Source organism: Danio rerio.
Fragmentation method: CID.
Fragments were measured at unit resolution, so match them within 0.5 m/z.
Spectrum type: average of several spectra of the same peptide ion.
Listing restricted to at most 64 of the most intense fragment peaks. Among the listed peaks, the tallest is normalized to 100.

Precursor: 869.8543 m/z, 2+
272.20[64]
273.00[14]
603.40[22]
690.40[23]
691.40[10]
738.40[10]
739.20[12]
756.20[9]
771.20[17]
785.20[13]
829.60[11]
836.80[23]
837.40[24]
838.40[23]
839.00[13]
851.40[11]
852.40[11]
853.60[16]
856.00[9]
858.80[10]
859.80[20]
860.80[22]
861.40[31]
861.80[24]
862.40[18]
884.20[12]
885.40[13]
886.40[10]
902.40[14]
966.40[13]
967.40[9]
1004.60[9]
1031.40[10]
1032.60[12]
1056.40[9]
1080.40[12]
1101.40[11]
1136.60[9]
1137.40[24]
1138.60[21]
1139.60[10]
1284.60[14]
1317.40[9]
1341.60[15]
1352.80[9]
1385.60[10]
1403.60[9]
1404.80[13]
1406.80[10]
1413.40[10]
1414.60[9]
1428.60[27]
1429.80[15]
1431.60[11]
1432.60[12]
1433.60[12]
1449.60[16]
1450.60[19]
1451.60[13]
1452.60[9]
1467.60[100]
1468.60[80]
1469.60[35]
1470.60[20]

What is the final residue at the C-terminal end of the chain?
Arginine (R)

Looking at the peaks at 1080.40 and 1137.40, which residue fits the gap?
gap=57.00; residue=glycine (G); residue mass=57.02

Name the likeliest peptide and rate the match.
YM[Oxidation]SGFGNEFSSEDPR
ID confidence: 0.99
Lower-ranked matches: n/a

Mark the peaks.
y2 272.20; y5 603.40; y6 690.40; y6 M+1 691.40; b7-NH3 756.20; y7 837.40; prec-H2O++ 860.80; b8-NH3 885.40; b8 902.40; y8 966.40; y8 M+1 967.40; b9-H2O 1031.40; y9 1080.40; b10 1136.60; y10 1137.40; y10 M+1 1138.60; y11 1284.60; y12 1341.60; y13 1428.60; b13-H2O 1449.60; b13-NH3 1450.60; b13-NH3 M+1 1451.60; b13 1467.60; b13 M+1 1468.60

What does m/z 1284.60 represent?
Peak at m/z 1284.60, assigned y11: the last 11 residues (FGNEFSSEDPR), charge 1+.